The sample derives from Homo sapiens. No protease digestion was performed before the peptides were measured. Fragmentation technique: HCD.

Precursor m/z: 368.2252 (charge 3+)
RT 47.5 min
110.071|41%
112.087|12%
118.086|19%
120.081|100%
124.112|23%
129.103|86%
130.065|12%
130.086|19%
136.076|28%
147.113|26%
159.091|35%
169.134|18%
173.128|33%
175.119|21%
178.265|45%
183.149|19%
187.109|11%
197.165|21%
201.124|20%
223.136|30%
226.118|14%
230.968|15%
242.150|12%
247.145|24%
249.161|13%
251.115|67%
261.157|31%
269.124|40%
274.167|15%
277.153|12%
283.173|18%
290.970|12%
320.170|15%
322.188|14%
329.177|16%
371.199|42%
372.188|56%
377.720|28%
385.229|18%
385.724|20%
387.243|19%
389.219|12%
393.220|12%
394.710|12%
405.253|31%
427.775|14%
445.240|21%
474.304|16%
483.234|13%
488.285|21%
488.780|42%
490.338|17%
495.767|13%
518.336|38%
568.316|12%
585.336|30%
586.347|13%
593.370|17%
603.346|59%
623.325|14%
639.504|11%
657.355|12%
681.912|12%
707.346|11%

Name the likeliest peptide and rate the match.
1. KLYLPVQNK	99%

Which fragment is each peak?
129.10 y(1)-H2O | 130.09 y(1)-NH3 | 136.08 imm. Y | 147.11 y(1) | 261.16 y(2) | 372.19 y(3)-NH3 | 387.24 b(3)-H2O | 389.22 y(3) | 405.25 b(3) | 488.29 y(4) | 490.34 a(4) | 518.34 b(4) | 568.32 y(5)-NH3 | 585.34 y(5)

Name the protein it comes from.
Cilia- and flagella-associated protein 20 (CFAP20, Q9Y6A4), residues 182 to 190.

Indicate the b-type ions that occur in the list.
b3 and b4.